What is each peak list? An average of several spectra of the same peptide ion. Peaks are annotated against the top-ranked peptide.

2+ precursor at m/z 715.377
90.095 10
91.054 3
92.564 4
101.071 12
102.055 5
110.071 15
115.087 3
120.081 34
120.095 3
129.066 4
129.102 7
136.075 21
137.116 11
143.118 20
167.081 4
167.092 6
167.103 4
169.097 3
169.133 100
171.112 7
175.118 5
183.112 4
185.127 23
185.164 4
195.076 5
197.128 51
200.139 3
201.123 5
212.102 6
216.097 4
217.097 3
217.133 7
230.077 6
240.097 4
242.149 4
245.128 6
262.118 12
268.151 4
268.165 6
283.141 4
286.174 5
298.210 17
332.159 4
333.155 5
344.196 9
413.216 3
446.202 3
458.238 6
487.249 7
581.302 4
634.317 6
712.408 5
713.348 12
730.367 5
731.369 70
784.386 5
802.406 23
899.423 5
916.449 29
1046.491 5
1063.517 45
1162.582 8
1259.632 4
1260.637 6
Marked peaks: 185.127 is y1 +R[+10.0083] | 286.174 is y2 +T | 487.249 is y4 +SN | 634.317 is y5 +F | 731.369 is y6 +P | 802.406 is y7 +A | 916.449 is y8 +N | 1063.517 is y9 +F | 1162.582 is y10 +V | 1259.632 is y11 +P | 171.112 is b2 +GI | 268.165 is b3 +P | 899.423 is y8-NH3 | 1046.491 is y9-NH3 | 143.118 is a2 | 169.097 is int AP | 169.133 is int PV-CO | 197.128 is int PV | 216.097 is int NT | 217.133 is int PF-CO | 245.128 is int PF | 262.118 is int FN | 283.141 is int NAP | 332.159 is int PFS | 333.155 is int FNA | 344.196 is int PVF | 446.202 is int PFSN | 458.238 is int PVFN | 120.081 is F immonium | 1260.637 is y11 iso1
What it could be:
  GIPVFNAPFSNTR[+10.0083] [confident, 99%]
Calculated monoisotopic mass: 1428.7389 Da
Intensity explained: 70%
Bond coverage: 10 of 12

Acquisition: The specimen is from Escherichia coli. Peptides were fragmented with HCD.